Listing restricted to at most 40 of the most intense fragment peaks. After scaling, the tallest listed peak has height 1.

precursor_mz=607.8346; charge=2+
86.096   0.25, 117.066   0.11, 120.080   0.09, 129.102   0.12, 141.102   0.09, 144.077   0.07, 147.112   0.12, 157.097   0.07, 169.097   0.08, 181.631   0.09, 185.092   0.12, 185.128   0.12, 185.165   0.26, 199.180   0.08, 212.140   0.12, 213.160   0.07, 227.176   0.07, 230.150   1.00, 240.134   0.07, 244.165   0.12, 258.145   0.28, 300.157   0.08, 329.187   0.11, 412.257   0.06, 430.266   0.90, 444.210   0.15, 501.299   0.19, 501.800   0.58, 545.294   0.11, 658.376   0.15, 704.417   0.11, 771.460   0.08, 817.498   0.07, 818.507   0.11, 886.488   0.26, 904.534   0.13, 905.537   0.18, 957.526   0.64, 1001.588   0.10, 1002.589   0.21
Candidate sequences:
#1 [Carbamidomethyl]-SLADILDPSVK [0.70]
#2 something unlisted [0.30]
Ion assignments: 86.096 = imm. L/I; 117.066 = a1; 129.102 = y1-H2O; 147.112 = y1; 157.097 = internal-PS-CO; 185.092 = internal-PS; 185.128 = internal-LA; 199.180 = internal-IL-CO; 227.176 = internal-IL; 230.150 = a2; 240.134 = b2-H2O; 258.145 = b2; 300.157 = internal-LAD; 412.257 = y4-H2O; 430.266 = y4; 444.210 = b4; 545.294 = y5; 658.376 = y6; 771.460 = y7; 886.488 = y8; 957.526 = y9

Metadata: The analysed material came from Mus musculus. Experimental condition: material: keratinocytes; genotype: Cre-inducible TurboID-MAP3K1 transgenic. The proteins underwent trypsin digestion. Spectra from Orbitrap Eclipse, fragmentation method HCD.